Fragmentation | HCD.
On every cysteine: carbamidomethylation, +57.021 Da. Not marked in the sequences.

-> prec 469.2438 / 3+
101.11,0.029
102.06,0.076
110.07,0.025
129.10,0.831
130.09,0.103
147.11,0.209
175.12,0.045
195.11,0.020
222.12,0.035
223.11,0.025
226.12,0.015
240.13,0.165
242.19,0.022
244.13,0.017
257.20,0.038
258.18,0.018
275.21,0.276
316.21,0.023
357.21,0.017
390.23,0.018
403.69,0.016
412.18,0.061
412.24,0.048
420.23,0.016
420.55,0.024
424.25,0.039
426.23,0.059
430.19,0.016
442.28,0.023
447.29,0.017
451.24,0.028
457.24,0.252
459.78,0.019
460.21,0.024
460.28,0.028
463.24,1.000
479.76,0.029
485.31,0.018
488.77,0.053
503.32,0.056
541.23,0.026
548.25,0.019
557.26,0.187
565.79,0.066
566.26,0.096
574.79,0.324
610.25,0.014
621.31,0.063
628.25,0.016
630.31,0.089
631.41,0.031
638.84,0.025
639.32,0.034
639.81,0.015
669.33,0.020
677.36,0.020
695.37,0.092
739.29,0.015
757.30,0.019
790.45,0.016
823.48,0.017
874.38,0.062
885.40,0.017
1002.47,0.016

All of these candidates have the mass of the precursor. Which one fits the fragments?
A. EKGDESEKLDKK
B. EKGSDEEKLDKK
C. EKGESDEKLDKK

Option: A; peptide: EKGDESEKLDKK.

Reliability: confident
Peak assignments: y1 147.11; y2 275.21; y3 390.23; y4 503.32; y5 631.41; y5++ 316.21; y7++ 424.25; y8++ 488.77; y10++ 574.79; y11++ 638.84; y11+++ 426.23; b4 430.19; b10++ 566.26; b11++ 630.31; y1-H2O 129.10; y1-NH3 130.09; y2-H2O 257.20; y2-NH3 258.18; y4-H2O 485.31; y8-H2O++ 479.76; y10-H2O++ 565.79; b2-H2O 240.13; b4-H2O 412.18; b5-H2O 541.23; b6-H2O 628.25; b7-H2O 757.30; b8-H2O 885.40; b10-H2O++ 557.26; b11-H2O++ 621.31; a1 102.06; precursor-H2O+++ 463.24; int. KL 242.19; int. DK 244.13; int. KLD 357.21; Imm-K 101.11